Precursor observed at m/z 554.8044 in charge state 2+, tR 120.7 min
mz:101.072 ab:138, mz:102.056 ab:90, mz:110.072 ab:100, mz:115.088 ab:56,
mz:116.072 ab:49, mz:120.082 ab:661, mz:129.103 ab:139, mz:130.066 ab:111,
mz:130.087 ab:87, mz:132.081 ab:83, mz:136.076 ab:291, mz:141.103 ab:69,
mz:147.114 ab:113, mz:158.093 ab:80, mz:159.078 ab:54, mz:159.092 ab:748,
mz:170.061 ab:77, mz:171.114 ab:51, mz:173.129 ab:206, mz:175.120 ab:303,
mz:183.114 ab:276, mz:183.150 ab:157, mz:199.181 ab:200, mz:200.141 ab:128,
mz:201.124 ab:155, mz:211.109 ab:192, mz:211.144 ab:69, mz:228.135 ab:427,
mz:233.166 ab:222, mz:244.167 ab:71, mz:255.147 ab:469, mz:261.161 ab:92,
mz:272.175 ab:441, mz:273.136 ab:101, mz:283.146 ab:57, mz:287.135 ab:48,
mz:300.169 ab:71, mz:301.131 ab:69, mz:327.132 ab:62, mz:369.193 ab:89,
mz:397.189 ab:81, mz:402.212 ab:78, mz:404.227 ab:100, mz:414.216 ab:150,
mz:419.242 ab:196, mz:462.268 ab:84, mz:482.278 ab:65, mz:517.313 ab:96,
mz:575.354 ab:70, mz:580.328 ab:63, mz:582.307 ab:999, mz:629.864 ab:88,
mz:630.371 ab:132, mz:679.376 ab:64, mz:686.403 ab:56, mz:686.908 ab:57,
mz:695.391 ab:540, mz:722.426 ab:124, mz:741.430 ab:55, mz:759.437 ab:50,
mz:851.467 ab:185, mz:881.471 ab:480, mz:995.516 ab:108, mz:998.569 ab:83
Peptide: LNWIYFPR
Estimated probability: 99%
Also possible: none
Mods: none | Precursor error: +6.9 ppm | Matched intensity: 61% | Cleavages seen: 7 of 7 | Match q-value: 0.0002 | Neutral mass: 1107.594 Da | Residues the ladder does not order: none
Labelled peaks: y1 175.120, y2 272.175, y3 419.242, y4 582.307, y5 695.391, y6 881.471, y7 995.516, b2 228.135, b3 414.216, y1-17 158.093, y2-17 255.147, y3-17 402.212, y4-17(2+) 283.146, b2-17 211.109, b3-17 397.189, a2 200.141, int(NW-28) 273.136, int(NW) 301.131, F immonium 120.082, Y immonium 136.076, W immonium 159.092

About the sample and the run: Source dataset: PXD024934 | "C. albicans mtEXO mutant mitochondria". This sample is of Candida albicans origin. Isolated mitochondria; filter-aided sample preparation with trypsin digestion on 30 kDa spin filters; LC-MS/MS on an LTQ Orbitrap Elite. The sample: material: isolated mitochondria; extract: FASP trypsin digest. The proteins had been digested by trypsin. The instrument in this experiment was LTQ Orbitrap Elite; ions were fragmented by HCD.